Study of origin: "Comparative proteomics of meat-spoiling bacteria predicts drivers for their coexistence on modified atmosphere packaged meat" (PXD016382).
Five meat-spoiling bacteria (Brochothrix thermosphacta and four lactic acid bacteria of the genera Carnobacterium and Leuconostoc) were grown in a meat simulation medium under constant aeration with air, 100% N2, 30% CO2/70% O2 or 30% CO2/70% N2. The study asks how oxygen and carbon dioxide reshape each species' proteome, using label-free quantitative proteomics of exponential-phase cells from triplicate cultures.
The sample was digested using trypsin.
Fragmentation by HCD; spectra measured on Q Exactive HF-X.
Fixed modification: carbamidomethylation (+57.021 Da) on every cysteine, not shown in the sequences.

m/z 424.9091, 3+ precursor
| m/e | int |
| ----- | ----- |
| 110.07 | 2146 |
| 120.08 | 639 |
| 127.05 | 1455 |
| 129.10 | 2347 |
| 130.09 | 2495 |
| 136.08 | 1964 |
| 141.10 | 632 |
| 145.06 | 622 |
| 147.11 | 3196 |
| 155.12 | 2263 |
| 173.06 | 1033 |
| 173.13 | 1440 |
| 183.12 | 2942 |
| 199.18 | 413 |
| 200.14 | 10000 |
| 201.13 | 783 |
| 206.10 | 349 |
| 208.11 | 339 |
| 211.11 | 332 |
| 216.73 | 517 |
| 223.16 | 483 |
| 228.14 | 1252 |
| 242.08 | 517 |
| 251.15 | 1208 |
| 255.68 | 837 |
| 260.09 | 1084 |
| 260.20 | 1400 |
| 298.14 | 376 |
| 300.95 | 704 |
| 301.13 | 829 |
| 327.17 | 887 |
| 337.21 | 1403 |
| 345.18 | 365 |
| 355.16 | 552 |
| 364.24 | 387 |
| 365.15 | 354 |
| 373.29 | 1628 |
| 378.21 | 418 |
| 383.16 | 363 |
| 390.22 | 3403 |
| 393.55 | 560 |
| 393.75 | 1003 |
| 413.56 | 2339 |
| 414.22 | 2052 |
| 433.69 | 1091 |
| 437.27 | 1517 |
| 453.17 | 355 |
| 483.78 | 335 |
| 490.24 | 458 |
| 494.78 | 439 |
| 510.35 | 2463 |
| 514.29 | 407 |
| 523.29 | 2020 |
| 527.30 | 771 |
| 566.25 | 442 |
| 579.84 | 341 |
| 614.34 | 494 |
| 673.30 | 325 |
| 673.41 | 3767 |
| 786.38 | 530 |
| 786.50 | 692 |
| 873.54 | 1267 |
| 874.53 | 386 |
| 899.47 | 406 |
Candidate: NLGDSLYHLLK, 0.99
Formula: C58H93N15O17
Calculated monoisotopic mass: 1271.6874 Da
Precursor error: +14.2 ppm
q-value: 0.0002
From protein: Glyoxalase (CKN69_01230, A0A7Z8D343)
Taxon: Carnobacterium divergens
Neutral mass: 1271.705 Da
Order not fixed by the main ion series: none
Explained peaks:
H immonium: 110.07
y1-H2O+: 129.10
y1-NH3+: 130.09
Y immonium: 136.08
internal GD-CO: 145.06
y1+: 147.11
internal GD: 173.06
internal SL-CO: 173.13
internal SL-H2O: 183.12
a2+: 200.14
internal SL: 201.13
b2-NH3+: 211.11
internal HL-CO: 223.16
b2+: 228.14
internal GDS-H2O: 242.08
internal HL: 251.15
y4++: 255.68
internal GDS: 260.09
y2+: 260.20
internal YH: 301.13
y5++: 337.21
internal HLL: 364.24
y3+: 373.29
b4-NH3+: 383.16
y6++: 393.75
internal LYH: 414.22
y7++: 437.27
y8++: 494.78
y4+: 510.35
y9-H2O++: 514.29
y9++: 523.29
internal LYHL: 527.30
y10++: 579.84
y5+: 673.41
y6+: 786.50
y7+: 873.54